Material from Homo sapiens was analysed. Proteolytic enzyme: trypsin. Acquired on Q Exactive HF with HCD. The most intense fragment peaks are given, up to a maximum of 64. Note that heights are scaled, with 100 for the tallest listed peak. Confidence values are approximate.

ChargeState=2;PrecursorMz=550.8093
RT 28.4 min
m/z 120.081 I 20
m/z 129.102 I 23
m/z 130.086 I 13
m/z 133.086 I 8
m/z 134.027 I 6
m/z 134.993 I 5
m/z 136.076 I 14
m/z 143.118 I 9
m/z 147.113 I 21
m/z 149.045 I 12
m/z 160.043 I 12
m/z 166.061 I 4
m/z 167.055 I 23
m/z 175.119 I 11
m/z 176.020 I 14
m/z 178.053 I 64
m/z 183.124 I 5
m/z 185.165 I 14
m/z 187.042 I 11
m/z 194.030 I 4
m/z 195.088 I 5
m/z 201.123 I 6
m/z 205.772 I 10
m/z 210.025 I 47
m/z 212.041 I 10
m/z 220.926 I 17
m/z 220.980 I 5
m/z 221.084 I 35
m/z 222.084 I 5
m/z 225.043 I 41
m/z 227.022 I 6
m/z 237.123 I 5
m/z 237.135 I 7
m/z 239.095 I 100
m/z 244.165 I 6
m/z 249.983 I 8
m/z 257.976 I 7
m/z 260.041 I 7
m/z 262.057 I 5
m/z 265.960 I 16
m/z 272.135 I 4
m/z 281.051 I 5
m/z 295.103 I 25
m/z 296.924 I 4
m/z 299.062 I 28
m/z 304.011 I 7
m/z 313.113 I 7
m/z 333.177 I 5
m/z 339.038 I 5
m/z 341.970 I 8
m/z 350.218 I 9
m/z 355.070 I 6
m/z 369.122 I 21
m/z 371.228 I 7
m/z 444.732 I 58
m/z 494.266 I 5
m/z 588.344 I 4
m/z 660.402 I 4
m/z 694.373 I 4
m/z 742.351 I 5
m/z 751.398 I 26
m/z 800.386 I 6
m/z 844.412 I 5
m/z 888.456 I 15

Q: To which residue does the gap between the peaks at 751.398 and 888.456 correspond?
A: A difference of 137.058 is observed; it matches histidine (H), residue mass 137.059.

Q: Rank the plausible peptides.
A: IVHGFTLGEK - confident, 99%

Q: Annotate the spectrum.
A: 120.08 is immonium F; 129.10 is y1-H2O+; 130.09 is y1-NH3+; 147.11 is y1+; 185.17 is a2+; 333.18 is y3+; 350.22 is b3+; 444.73 is y8++; 494.27 is y9++; 694.37 is y6+; 751.40 is y7+; 888.46 is y8+

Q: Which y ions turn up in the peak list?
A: y1, y3, y6, y7, y8 and y9.